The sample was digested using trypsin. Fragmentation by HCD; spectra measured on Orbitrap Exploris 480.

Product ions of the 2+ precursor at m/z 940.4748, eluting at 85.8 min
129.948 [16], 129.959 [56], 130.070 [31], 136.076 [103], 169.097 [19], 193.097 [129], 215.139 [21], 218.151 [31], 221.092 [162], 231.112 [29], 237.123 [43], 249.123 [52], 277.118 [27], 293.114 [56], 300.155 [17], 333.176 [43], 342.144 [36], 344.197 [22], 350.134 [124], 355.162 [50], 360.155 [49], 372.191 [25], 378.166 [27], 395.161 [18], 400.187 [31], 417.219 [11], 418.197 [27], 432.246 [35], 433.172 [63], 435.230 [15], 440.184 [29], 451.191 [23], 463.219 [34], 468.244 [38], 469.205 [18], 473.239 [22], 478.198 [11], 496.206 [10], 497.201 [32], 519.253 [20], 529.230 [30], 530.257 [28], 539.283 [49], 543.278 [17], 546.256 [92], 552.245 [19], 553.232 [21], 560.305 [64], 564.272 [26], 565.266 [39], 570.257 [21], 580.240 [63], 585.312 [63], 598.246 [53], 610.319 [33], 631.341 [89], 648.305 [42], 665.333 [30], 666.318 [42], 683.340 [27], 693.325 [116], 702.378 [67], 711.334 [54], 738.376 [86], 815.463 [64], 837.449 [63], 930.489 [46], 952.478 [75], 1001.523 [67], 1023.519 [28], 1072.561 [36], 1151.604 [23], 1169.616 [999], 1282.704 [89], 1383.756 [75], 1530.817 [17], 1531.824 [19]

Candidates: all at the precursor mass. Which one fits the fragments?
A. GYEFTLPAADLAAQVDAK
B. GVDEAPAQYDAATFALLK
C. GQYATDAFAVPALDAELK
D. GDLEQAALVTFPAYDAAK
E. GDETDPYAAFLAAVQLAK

Candidate A, GYEFTLPAADLAAQVDAK. Looking at matched b and y ions, we get 20 for A, 0 for B, 1 for C, 1 for D and 1 for E.

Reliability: 0.99
Annotation: 218.151 (y2 +AK); 333.176 (y3 +D); 432.246 (y4 +V); 560.305 (y5 +Q); 631.341 (y6 +A); 702.378 (y7 +A); 815.463 (y8 +L); 930.489 (y9 +D); 1001.523 (y10 +A); 1072.561 (y11 +A); 1169.616 (y12 +P); 585.312 (y12^2+); 1282.704 (y13 +L); 1383.756 (y14 +T); 1530.817 (y15 +F); 221.092 (b2 +GY); 350.134 (b3 +E); 497.201 (b4 +F); 598.246 (b5 +T); 711.334 (b6 +L); 543.278 (y5-NH3); 1151.604 (y12-H2O); 580.240 (b5-H2O); 693.325 (b6-H2O); 193.097 (a2); 469.205 (a4); 570.257 (a5); 683.340 (a6); 169.097 (int(PA)); 215.139 (int(TL)); 231.112 (int(FT-H2O)); 249.123 (int(FT)); 277.118 (int(EF)); 293.114 (int(YE)); 300.155 (int(ADL)); 355.162 (int(PAAD)); 360.155 (int(EFT-H2O)); 378.166 (int(EFT)); 440.184 (int(YEF)); 468.244 (int(PAADL)); 539.283 (int(PAADLA)); 136.076 (immonium Y); 1531.824 (y15 isotope)